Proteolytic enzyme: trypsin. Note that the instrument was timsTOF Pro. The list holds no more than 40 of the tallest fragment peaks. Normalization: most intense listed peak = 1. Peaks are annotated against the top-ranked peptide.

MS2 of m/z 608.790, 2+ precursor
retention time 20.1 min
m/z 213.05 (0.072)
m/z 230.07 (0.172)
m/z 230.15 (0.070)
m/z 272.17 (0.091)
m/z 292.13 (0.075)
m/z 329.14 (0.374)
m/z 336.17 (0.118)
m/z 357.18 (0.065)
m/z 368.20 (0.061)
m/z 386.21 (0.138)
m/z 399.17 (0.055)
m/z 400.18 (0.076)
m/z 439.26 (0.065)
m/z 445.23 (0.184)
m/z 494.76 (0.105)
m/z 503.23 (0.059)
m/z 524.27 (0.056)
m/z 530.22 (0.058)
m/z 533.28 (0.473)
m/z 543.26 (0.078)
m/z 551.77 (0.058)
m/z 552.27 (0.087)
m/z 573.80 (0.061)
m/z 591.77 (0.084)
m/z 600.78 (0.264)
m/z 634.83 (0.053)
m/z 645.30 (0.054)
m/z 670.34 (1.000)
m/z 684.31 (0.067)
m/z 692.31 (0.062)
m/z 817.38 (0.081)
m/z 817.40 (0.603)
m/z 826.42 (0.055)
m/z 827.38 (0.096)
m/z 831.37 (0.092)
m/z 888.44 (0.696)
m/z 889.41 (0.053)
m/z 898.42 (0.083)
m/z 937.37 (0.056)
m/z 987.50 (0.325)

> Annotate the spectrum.
272.17 = y2; 386.21 = y3; 533.28 = y4; 670.34 = y5; 817.40 = y6; 888.44 = y7; 987.50 = y8; 551.77 = y9^2; 230.07 = b2; 329.14 = b3; 400.18 = b4; 684.31 = b6; 831.37 = b7; 368.20 = y3-18; 543.26 = y9-17^2; 213.05 = b2-17; 530.22 = b5-17

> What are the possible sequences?
NDVAFHFNPR
Match confidence: 99%
Could also be: -

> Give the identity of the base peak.
For m/z 670.34, the assignment is y5: the last 5 residues (HFNPR), charge 1+.

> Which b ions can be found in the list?
b2, b3, b4, b6 and b7.

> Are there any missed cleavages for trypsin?
Missed sites: 0.